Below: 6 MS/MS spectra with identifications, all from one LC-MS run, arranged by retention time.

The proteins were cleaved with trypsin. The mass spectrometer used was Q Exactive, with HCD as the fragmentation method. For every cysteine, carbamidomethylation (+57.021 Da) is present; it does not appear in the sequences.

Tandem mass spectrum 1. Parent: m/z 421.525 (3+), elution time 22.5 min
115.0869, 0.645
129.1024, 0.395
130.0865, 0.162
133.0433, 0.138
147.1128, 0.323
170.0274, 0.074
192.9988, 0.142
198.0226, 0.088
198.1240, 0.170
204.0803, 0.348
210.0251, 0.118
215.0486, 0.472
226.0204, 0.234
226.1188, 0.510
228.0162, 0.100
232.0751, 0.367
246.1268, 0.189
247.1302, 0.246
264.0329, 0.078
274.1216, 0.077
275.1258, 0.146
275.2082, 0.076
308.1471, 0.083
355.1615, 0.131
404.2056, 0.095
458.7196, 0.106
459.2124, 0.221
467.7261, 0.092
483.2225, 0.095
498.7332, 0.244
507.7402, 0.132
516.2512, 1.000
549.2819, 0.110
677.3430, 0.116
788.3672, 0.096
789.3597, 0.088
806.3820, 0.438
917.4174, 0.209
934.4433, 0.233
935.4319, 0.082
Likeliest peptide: ACPQEQCNKK
Estimated confidence: confident
Close rivals: none
Fragment matches:
* 147.1128 = y1
* 275.2082 = y2
* 549.2819 = y4
* 677.3430 = y5
* 806.3820 = y6
* 934.4433 = y7
* 467.7261 = y7++
* 516.2512 = y8++
* 232.0751 = b2
* 129.1024 = y1-H2O
* 130.0865 = y1-NH3
* 788.3672 = y6-H2O
* 789.3597 = y6-NH3
* 917.4174 = y7-NH3
* 458.7196 = y7-H2O++
* 459.2124 = y7-NH3++
* 507.7402 = y8-NH3++
* 204.0803 = a2
* 198.1240 = internal PQ-CO
* 226.1188 = internal PQ
* 355.1615 = internal PQE
* 483.2225 = internal PQEQ
* 133.0433 = immonium C(cam)

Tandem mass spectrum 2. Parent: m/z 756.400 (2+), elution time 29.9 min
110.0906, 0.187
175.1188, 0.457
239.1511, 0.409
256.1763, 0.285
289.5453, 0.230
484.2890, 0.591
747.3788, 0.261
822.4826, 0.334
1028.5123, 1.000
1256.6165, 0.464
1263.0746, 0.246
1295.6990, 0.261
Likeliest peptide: VRVEPIQSGGGQER
Estimated confidence: probable
Close rivals: none
Fragment matches:
* 175.1188 = y1
* 1028.5123 = y10
* 1256.6165 = y12
* 256.1763 = b2
* 484.2890 = b4
* 822.4826 = b7
* 239.1511 = b2-NH3

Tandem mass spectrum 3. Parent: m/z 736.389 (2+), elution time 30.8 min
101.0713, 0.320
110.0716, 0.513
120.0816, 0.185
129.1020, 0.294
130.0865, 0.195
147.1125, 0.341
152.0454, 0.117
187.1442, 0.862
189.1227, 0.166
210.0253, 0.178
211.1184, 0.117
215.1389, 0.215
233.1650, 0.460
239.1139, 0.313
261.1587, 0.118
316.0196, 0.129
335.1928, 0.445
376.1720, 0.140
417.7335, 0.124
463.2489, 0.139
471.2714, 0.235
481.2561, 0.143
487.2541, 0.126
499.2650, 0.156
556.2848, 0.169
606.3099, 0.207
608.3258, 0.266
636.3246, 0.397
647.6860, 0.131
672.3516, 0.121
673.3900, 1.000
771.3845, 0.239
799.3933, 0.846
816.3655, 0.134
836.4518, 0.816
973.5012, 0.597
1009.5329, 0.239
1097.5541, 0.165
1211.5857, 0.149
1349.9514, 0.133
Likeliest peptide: FITHHYPLQSTK
Estimated confidence: confident
Close rivals: none
Fragment matches:
* 147.1125 = y1
* 335.1928 = y3
* 463.2489 = y4
* 673.3900 = y6
* 836.4518 = y7
* 973.5012 = y8
* 487.2541 = y8++
* 606.3099 = y10++
* 261.1587 = b2
* 499.2650 = b4
* 636.3246 = b5
* 799.3933 = b6
* 1009.5329 = b8
* 129.1020 = y1-H2O
* 130.0865 = y1-NH3
* 481.2561 = b4-H2O
* 233.1650 = a2
* 471.2714 = a4
* 608.3258 = a5
* 187.1442 = internal IT-CO
* 211.1184 = internal TH-CO
* 215.1389 = internal IT
* 239.1139 = internal TH
* 376.1720 = internal THH
* 101.0713 = immonium Q
* 110.0716 = immonium H
* 120.0816 = immonium F

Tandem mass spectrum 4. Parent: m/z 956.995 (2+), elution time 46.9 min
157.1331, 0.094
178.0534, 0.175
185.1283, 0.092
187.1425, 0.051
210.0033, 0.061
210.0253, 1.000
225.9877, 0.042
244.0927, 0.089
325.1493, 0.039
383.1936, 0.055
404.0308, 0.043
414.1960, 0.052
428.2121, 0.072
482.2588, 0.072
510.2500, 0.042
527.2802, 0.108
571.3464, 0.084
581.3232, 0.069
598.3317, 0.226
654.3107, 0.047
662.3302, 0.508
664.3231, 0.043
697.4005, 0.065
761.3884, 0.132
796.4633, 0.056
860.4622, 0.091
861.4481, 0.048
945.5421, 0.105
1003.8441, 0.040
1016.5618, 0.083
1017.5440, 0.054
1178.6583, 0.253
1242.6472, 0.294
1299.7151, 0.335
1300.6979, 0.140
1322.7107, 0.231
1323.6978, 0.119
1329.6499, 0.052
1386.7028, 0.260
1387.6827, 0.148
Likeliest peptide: AIENVGSPEGVVVPGVM[+15.9949]SR
Estimated confidence: probable
Close rivals: none
Fragment matches:
* 662.3302 = y6
* 761.3884 = y7
* 860.4622 = y8
* 1016.5618 = y10
* 1242.6472 = y12
* 1386.7028 = y14
* 185.1283 = b2
* 428.2121 = b4
* 527.2802 = b5
* 598.3317 = y6-CH4SO
* 697.4005 = y7-CH4SO
* 796.4633 = y8-CH4SO
* 1322.7107 = y14-CH4SO
* 510.2500 = b5-NH3
* 654.3107 = b7-NH3
* 157.1331 = a2
* 383.1936 = internal PEGV
* 482.2588 = internal PEGVV
* 581.3232 = internal PEGVVV

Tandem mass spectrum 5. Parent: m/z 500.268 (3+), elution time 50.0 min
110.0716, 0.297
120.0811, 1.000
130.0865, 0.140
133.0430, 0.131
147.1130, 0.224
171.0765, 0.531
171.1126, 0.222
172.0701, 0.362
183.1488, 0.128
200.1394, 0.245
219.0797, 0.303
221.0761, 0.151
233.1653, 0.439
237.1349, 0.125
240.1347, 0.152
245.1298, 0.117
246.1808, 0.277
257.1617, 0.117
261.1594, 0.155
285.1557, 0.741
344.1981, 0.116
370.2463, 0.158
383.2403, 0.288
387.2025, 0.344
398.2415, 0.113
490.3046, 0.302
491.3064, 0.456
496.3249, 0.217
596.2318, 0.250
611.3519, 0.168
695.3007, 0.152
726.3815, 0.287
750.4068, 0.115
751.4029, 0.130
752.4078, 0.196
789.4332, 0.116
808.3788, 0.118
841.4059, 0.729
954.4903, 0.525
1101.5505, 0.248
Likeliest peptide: LGNLFLDDDLHVK
Estimated confidence: confident
Close rivals: none
Fragment matches:
* 147.1130 = y1
* 246.1808 = y2
* 383.2403 = y3
* 496.3249 = y4
* 611.3519 = y5
* 726.3815 = y6
* 841.4059 = y7
* 954.4903 = y8
* 1101.5505 = y9
* 171.1126 = b2
* 285.1557 = b3
* 398.2415 = b4
* 130.0865 = y1-NH3
* 257.1617 = a3
* 370.2463 = a4
* 172.0701 = internal GN
* 233.1653 = internal LF-CO
* 237.1349 = internal HV
* 261.1594 = internal LF
* 110.0716 = immonium H
* 120.0811 = immonium F

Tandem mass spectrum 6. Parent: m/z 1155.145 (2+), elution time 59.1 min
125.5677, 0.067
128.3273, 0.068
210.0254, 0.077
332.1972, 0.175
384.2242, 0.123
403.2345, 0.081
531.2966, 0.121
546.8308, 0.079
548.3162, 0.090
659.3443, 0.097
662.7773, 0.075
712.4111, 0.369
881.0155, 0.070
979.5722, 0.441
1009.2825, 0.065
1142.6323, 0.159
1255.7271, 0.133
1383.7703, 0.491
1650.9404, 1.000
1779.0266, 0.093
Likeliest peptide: LFAAGAQPAVGALYPAVPFPVPR
Estimated confidence: probable
Close rivals: none
Fragment matches:
* 712.4111 = y6
* 979.5722 = y9
* 1142.6323 = y10
* 1255.7271 = y11
* 1383.7703 = y13
* 1650.9404 = y16
* 1779.0266 = y17
* 332.1972 = b3
* 403.2345 = b4
* 531.2966 = b6
* 659.3443 = b7